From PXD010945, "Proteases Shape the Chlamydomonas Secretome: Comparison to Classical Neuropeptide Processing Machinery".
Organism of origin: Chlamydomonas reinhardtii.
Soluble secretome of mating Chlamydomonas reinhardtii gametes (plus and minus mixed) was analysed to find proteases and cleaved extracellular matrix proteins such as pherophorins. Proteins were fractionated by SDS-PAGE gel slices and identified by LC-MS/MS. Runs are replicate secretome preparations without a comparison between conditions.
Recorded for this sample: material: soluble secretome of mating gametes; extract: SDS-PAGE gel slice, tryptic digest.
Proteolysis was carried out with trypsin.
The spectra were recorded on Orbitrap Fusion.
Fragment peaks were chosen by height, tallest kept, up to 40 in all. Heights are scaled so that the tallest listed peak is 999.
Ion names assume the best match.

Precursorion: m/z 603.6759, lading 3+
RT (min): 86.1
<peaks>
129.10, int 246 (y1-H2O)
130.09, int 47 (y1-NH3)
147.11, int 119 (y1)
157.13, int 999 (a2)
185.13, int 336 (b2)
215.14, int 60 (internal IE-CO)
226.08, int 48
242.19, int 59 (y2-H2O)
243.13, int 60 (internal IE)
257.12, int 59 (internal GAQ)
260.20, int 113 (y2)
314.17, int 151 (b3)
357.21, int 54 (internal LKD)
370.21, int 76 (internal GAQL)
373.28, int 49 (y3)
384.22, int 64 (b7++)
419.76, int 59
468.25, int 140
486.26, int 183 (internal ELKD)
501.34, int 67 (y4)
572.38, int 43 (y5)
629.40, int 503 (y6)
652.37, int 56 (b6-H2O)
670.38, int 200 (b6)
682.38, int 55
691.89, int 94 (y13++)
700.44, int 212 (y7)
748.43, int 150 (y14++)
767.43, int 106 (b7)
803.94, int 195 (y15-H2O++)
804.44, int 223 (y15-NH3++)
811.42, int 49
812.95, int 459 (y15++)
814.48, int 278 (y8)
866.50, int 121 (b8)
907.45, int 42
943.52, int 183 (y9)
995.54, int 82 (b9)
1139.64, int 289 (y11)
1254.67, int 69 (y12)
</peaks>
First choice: AIELKDPVENAGAQLIK
Probability correct: 0.99
Other contenders: none in contention
PTMs: none
Elemental formula: C80H137N21O26
Monoisotopic mass: 1808.0044 Da
Precursor error: +0.8 ppm
Bonds covered: 15 of 16
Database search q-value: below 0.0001
Residues the ladder does not order: A1-I2